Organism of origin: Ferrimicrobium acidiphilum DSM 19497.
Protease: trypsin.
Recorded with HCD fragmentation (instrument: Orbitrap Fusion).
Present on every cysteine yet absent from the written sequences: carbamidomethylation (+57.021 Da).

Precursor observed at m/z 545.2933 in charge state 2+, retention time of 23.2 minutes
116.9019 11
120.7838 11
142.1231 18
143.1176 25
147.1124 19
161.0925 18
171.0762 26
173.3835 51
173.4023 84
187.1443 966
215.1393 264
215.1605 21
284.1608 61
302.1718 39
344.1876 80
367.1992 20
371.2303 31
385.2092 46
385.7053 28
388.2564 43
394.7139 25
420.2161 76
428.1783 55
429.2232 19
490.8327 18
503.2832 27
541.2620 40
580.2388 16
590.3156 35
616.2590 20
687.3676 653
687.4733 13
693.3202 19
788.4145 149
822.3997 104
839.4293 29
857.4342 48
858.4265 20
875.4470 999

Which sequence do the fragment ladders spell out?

Precursor: m/z 545.2933; charge: 2+; neutral mass: 1088.572 Da.

y series, reading in from the C-terminus, initial value water plus a proton (19.018):
y1 147.1124: +128.0946 = K
y3 388.2564: +241.1440 = a mass that would fit L/I + Q
y4 503.2832: +115.0268 = D
y5 590.3156: +87.0324 = S
y6 687.3676: +97.0520 = P
y7 788.4145: +101.0469 = T
y8 875.4470: +87.0325 = S
From the last y ion to the intact peptide (MH+): 214.13 = a mass that would fit L/I + T

b series | from N-terminus | start H+ (1.007):
b2 215.1393: +214.1320 = a mass that would fit L/I + T
b3 302.1718: +87.0325 = S

Reading, N- to C-terminus: [214.1320 Da]STPSD[241.1440 Da]K (unresolved stretches are given as masses).

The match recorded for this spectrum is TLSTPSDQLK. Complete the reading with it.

214.1320 Da is TL, whose residues add up to 214.132.
241.1440 Da is QL, whose residues add up to 241.143.
The peptide's calculated mass is 1088.571 Da.

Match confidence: 0.99
Peak identities: 147.1124 is y1+, 388.2564 is y3+, 503.2832 is y4+, 590.3156 is y5+, 687.3676 is y6+, 344.1876 is y6++, 788.4145 is y7+, 394.7139 is y7++, 875.4470 is y8+, 215.1393 is b2+, 302.1718 is b3+, 371.2303 is y3-NH3+, 385.7053 is y7-H2O++, 857.4342 is y8-H2O+, 858.4265 is y8-NH3+, 429.2232 is y8-H2O++, 284.1608 is b3-H2O+, 385.2092 is b4-H2O+, 187.1443 is a2+, 428.1783 is PSDQ internal, 541.2620 is PSDQL internal